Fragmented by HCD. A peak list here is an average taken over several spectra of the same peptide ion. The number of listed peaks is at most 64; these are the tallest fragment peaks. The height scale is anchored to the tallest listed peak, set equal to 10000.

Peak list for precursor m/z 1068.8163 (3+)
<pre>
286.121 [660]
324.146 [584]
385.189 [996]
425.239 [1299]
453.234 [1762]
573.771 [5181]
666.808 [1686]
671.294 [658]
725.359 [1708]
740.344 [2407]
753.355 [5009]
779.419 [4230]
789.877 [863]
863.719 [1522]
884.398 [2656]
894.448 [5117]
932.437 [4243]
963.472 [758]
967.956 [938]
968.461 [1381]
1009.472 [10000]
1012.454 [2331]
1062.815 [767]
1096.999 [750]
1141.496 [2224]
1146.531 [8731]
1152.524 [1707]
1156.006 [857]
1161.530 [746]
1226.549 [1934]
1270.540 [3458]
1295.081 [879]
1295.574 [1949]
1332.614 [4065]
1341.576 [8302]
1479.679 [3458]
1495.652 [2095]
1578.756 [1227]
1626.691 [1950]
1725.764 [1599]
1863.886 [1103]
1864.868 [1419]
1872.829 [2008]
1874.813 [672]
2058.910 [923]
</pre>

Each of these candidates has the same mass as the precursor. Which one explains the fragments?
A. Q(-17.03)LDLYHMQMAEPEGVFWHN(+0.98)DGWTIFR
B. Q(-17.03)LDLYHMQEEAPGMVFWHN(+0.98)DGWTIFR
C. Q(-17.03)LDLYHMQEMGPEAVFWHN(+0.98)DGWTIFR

B - Q(-17.03)LDLYHMQEEAPGMVFWHN(+0.98)DGWTIFR.

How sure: 0.99
Fragment assignments:
* 286.121 = internal-PGM
* 324.146 = internal-WH
* 385.189 = internal-PGMV
* 425.239 = a4+
* 453.234 = b4+
* 573.771 = y9++
* 666.808 = y10++
* 671.294 = b11++
* 725.359 = a6+
* 740.344 = y11++
* 753.355 = b6+
* 779.419 = y6+
* 789.877 = y12++
* 884.398 = b7+
* 894.448 = y7+
* 932.437 = y15++
* 967.956 = y16++
* 968.461 = y16++ isotope
* 1009.472 = y8+
* 1012.454 = b8+
* 1062.815 = precursor-H2O+++
* 1096.999 = y18++
* 1141.496 = b9+
* 1146.531 = y9+
* 1152.524 = y19-NH3++
* 1156.006 = b19++
* 1226.549 = y20++
* 1270.540 = b10+
* 1295.081 = y21++
* 1295.574 = y21++ isotope
* 1332.614 = y10+
* 1341.576 = b11+
* 1479.679 = y11+
* 1495.652 = b13+
* 1578.756 = y12+
* 1626.691 = b14+
* 1725.764 = b15+
* 1872.829 = b16+
* 2058.910 = b17+